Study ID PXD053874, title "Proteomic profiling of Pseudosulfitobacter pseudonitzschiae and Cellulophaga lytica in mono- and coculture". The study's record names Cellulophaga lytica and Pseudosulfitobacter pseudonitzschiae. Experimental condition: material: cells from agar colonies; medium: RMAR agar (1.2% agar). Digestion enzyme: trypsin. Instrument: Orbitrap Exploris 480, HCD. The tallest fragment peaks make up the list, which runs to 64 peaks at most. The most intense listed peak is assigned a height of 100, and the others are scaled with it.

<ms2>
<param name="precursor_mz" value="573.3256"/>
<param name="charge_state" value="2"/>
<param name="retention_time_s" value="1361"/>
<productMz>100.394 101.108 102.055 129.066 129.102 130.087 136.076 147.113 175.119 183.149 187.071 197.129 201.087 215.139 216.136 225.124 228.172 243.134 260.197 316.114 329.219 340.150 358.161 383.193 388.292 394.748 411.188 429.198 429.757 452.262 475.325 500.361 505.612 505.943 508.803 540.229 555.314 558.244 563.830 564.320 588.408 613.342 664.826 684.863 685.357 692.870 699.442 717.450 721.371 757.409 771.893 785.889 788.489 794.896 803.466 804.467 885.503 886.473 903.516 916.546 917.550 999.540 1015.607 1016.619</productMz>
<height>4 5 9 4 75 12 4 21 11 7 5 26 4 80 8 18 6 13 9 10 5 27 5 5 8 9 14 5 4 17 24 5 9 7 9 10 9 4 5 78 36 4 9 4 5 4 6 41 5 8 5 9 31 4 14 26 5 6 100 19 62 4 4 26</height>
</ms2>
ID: EIDAELSKLK
Certainty: very high, 99%
Alternative assignments: none found
Precursor error: +2.3 ppm | Matched intensity: 69% | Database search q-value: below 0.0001 | Source protein: Oligopeptidase A (Celly_2107, F0REF3) | Measured neutral mass: 1144.637 Da | Stretches of unproven order: none
Marked peaks: 101.108 immonium K, 102.055 a1, 129.102 y1-H2O, 130.087 y1-NH3, 147.113 y1, 187.071 int. DA, 201.087 int. AE, 215.139 a2, 216.136 int. SK, 225.124 b2-H2O, 243.134 b2, 260.197 y2, 316.114 int. DAE, 329.219 int. LSK, 340.150 b3-H2O, 358.161 b3, 388.292 y3, 394.748 y7(2+), 411.188 b4-H2O, 429.198 b4, 452.262 y8(2+), 475.325 y4, 508.803 y9(2+), 540.229 b5-H2O, 558.244 b5, 564.320 precursor-H2O(2+), 588.408 y5, 699.442 y6-H2O, 717.450 y6, 788.489 y7, 885.503 y8-H2O, 903.516 y8, 999.540 b9